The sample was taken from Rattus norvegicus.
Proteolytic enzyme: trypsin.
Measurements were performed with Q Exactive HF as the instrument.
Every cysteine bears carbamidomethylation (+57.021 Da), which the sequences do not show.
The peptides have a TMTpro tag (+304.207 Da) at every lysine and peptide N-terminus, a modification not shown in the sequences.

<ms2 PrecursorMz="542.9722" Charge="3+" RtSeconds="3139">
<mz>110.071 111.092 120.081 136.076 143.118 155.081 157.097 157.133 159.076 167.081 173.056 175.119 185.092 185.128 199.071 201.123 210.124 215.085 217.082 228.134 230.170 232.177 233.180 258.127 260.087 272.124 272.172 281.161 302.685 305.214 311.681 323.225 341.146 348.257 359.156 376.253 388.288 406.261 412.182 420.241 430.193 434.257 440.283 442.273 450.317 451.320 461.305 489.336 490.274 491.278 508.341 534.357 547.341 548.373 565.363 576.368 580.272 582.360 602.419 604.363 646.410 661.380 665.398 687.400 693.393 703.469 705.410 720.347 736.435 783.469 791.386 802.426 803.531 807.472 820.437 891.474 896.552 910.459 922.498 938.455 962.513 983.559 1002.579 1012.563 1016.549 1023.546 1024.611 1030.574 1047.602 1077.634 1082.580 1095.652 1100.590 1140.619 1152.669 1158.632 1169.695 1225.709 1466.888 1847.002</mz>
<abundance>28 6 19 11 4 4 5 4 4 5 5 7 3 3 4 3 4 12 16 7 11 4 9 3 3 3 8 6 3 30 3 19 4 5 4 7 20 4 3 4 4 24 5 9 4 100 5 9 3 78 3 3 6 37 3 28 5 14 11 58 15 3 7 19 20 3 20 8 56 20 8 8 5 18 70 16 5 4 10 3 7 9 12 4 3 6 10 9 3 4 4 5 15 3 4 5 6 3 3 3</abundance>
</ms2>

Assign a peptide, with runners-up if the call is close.
EGITDAAT[Dehydrated]MK
Probability correct: 90%
Other possibilities: none in contention

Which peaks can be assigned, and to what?
451.320 is y1, 491.278 is b2, 820.437 is b5, 604.363 is b3, 736.435 is y4, 305.214 is intact tag, 576.368 is a3, 434.257 is b1, 705.410 is b4, 687.400 is b4-H2O, 807.472 is y5, 891.474 is b6, 217.082 is internal-TD, 582.360 is y2, 215.085 is internal-T[Dehydrated]M, 922.498 is y6, 802.426 is b5-H2O, 962.513 is b7, 665.398 is y3, 1023.546 is y7, 341.146 is internal-DAAT[Dehydrated], 406.261 is a1, 155.081 is internal-AT[Dehydrated], 359.156 is internal-TDAA, 199.071 is internal-TD-H2O